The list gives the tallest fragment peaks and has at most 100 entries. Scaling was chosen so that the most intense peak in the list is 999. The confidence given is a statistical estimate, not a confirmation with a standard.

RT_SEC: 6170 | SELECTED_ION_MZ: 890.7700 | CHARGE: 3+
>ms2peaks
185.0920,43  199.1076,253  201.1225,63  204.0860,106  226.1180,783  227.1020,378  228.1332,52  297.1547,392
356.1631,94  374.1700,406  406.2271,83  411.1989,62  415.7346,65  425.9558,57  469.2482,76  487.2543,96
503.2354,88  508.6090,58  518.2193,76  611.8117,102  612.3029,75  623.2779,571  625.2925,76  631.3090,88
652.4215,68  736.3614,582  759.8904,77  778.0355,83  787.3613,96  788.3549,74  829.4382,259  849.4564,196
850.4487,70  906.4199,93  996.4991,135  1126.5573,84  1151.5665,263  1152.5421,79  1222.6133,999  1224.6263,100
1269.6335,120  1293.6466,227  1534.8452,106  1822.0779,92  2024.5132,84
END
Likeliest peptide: TPSYSISSTLN[+0.9840]PQAPEFILGC[+57.0215]TASK, favoured, 75% or TPSYSISSTLNPQ[+0.9840]APEFILGC[+57.0215]TASK, outside chance, 10% or TPSYSISSTLNPQAPEFILGC[+57.0215]TASK at M+1, outside chance, 5%
Precursor neutral mass: 2669.288 Da
Assignments (top candidate): [(1222.6133, "y11"), (226.1180, "internal-PQ"), (736.3614, "b7"), (623.2779, "y6"), (374.1700, "internal-PEF"), (297.1547, "internal-PQA"), (227.1020, "internal-PE"), (199.1076, "b2"), (1293.6466, "y12"), (849.4564, "y8"), (996.4991, "y9"), (611.8117, "y11^2"), (487.2543, "internal-PEFI"), (356.1631, "internal-PEF-18"), (906.4199, "b9-18"), (631.3090, "b6-18"), (406.2271, "y4"), (1152.5421, "b11"), (759.8904, "y14^2"), (518.2193, "b5-18"), (201.1225, "internal-SI"), (185.0920, "internal-PS")]

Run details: The analysed material came from Homo sapiens. Experimental condition: material: cultured cells; fraction: HILIC fraction 13. Proteins were digested with trypsin. These are HCD spectra.